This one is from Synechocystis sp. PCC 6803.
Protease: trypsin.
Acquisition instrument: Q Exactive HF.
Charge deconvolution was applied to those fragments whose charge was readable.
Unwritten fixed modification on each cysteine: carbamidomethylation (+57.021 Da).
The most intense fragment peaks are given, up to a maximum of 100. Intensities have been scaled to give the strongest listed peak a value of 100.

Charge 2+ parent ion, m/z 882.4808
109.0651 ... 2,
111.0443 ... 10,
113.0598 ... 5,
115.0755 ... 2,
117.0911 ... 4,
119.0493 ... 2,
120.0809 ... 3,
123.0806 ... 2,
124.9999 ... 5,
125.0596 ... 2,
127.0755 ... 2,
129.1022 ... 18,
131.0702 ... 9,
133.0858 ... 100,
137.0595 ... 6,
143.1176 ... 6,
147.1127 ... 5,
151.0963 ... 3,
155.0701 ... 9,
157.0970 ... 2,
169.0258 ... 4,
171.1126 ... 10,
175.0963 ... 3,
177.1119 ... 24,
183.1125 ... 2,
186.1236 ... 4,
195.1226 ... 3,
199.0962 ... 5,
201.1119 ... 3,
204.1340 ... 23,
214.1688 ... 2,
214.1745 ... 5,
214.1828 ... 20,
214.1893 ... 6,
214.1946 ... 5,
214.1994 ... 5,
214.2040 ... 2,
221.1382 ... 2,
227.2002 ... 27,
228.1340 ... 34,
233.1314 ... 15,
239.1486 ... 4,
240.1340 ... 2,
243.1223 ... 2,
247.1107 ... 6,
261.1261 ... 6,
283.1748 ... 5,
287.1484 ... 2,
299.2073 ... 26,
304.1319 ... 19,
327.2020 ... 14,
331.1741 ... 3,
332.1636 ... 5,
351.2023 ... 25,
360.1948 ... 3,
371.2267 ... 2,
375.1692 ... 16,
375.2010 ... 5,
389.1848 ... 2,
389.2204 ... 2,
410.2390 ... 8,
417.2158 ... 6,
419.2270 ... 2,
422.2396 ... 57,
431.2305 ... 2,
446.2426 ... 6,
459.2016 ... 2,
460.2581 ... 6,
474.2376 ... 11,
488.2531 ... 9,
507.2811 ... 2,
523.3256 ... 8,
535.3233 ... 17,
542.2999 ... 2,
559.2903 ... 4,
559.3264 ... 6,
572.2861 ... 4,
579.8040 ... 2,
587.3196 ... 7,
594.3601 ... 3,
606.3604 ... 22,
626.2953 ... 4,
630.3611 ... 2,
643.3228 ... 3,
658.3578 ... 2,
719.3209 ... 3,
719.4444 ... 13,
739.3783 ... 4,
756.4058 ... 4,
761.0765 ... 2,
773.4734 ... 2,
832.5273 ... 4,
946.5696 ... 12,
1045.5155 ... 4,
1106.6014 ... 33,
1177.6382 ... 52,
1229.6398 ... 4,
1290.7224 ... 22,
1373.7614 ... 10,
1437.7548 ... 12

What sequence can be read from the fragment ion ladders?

The precursor m/z of 882.4808 at charge 2+ translates to a neutral mass of 1762.947 Da.

We read the y series from the C-terminus, starting from water plus a proton (19.018):
y1 147.1127: +128.0949 = K
y2 204.1340: +57.0213 = G
y3 351.2023: +147.0683 = F
y4 422.2396: +71.0373 = A
y5 535.3233: +113.0837 = L/I
y6 606.3604: +71.0371 = A
y7 719.4444: +113.0840 = L/I
y8 832.5273: +113.0829 = L/I
y9 946.5696: +114.0423 = N
y10 1106.6014: +160.0318 = C(+57.02)
y11 1177.6382: +71.0368 = A
y12 1290.7224: +113.0842 = L/I
y13 1437.7548: +147.0324 = M(+15.99)
Last y -> MH+ (whole peptide): 326.20 = a gap that this step does not resolve

Reading the b ions from the N-terminus, with a proton (1.007) as the start:
b2 171.1126: +170.1053 = possibly A + V, or G + L/I
b3 228.1340: +57.0214 = G
b4 327.2020: +99.0680 = V
b5 474.2376: +147.0356 = M(+15.99)
b6 587.3196: +113.0820 = L/I
b7 658.3578: +71.0382 = A
b ion 1045.5155: +387.1577 = a gap that this step does not resolve
b ion 1229.6398: +184.1243 = possibly A + L/I

What the steps support is <gap 170.1053>GVM[Oxidation]LACNLLALAFGK; they leave the rest open. Mass does not tell L from I, so L stands for either.

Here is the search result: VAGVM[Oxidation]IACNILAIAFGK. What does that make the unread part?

The gap of 170.1053 is VA, calculated 170.106.
Whole peptide: calculated 1762.947 Da, measured 1762.947.

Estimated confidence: confident, 99%
Labelled peaks:
147.1127 → y1
204.1340 → y2
351.2023 → y3
422.2396 → y4
535.3233 → y5
606.3604 → y6
719.4444 → y7
832.5273 → y8
946.5696 → y9
1106.6014 → y10
1177.6382 → y11
1290.7224 → y12
1437.7548 → y13
171.1126 → b2
228.1340 → b3
327.2020 → b4
474.2376 → b5
587.3196 → b6
658.3578 → b7
1045.5155 → b10
1229.6398 → b12
129.1022 → y1-18
186.1236 → y2-18
1373.7614 → y13-64
410.2390 → b5-64
523.3256 → b6-64
594.3601 → b7-64
143.1176 → a2
299.2073 → a4
446.2426 → a5
559.3264 → a6
630.3611 → a7
157.0970 → int GV
233.1314 → int M[Oxidation]I-28
247.1107 → int VM[Oxidation]
261.1261 → int M[Oxidation]I
304.1319 → int GVM[Oxidation]
332.1636 → int M[Oxidation]IA
360.1948 → int VM[Oxidation]I
375.1692 → int AGVM[Oxidation]
389.2204 → int IAFG
417.2158 → int GVM[Oxidation]I
431.2305 → int VM[Oxidation]IA
459.2016 → int IACN
120.0809 → immonium F